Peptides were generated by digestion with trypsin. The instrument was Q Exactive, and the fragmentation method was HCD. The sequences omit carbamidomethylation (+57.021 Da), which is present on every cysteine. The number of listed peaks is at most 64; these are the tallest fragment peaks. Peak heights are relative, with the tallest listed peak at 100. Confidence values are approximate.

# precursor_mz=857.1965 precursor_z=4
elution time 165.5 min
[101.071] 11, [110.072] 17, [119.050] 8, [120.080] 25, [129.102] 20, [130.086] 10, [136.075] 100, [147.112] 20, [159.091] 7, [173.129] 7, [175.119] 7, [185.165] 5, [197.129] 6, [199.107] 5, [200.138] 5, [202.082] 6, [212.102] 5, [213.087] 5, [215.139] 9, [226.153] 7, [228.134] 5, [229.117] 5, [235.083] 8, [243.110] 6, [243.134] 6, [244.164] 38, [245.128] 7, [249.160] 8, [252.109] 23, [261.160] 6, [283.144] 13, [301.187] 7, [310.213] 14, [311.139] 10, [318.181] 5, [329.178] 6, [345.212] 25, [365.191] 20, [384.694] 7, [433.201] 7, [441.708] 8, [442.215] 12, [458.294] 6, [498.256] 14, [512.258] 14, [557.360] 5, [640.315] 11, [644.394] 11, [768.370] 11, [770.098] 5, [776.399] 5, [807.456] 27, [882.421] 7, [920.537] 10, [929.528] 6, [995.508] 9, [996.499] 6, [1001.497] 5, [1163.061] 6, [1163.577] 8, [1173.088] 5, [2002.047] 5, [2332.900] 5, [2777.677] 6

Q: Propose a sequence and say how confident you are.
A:
  NHIFQQNLIDEISNHPVIETYLYSVITPK, 99%

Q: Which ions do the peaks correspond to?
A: 147.112 y(1), 244.164 y(2), 345.212 y(3), 458.294 y(4), 557.360 y(5), 644.394 y(6), 807.456 y(7), 920.537 y(8), 252.109 b(2), 365.191 b(3), 512.258 b(4), 640.315 b(5), 768.370 b(6), 384.694 b(6)²⁺, 882.421 b(7), 441.708 b(7)²⁺, 995.508 b(8), 498.256 b(8)²⁺, 129.102 y(1)-H2O, 130.086 y(1)-NH3, 226.153 y(2)-H2O, 235.083 b(2)-NH3, 433.201 b(7)-NH3²⁺, 1163.061 b(20)-H2O²⁺, 1163.577 b(20)-NH3²⁺, 197.129 int. PV, 199.107 int. TP, 200.138 int. NL-CO, 202.082 int. SN, 215.139 int. IT, 228.134 int. NL, 229.117 int. ID, 243.134 int. EI, 261.160 int. IF, 310.213 int. PVI, 101.071 Q immonium, 110.072 H immonium, 120.080 F immonium, 136.075 Y immonium

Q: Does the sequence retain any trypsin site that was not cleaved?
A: No.